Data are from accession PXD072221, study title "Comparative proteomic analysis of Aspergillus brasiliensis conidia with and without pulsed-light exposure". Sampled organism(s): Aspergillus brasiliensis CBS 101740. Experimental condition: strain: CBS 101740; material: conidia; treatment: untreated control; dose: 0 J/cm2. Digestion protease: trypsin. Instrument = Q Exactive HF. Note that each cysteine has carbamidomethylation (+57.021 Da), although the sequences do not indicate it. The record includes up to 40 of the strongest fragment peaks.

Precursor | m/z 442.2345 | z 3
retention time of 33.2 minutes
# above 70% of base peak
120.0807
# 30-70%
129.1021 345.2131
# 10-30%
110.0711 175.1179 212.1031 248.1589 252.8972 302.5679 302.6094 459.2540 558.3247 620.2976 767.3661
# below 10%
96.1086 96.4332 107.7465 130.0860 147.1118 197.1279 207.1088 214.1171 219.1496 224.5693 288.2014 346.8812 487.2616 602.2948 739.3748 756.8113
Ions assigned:
- 147.1118: y1
- 248.1589: y2
- 345.2131: y3
- 459.2540: y4
- 558.3247: y5
- 620.2976: b6
- 767.3661: b7
- 129.1021: y1-18
- 130.0860: y1-17
- 487.2616: b5-18
- 602.2948: b6-18
- 739.3748: a7
- 212.1031: NP internal
- 214.1171: VN internal
- 120.0807: immonium F
Top candidate: KFGATDFVNPTK, probability 0.99
Mods: none
Molecular formula: C61H93N15O18
Precursor mass error: -0.5 ppm
Backbone bonds with an ion: 6 of 11
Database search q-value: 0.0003
Taxon: Aspergillus brasiliensis
Observed mass: 1323.682 Da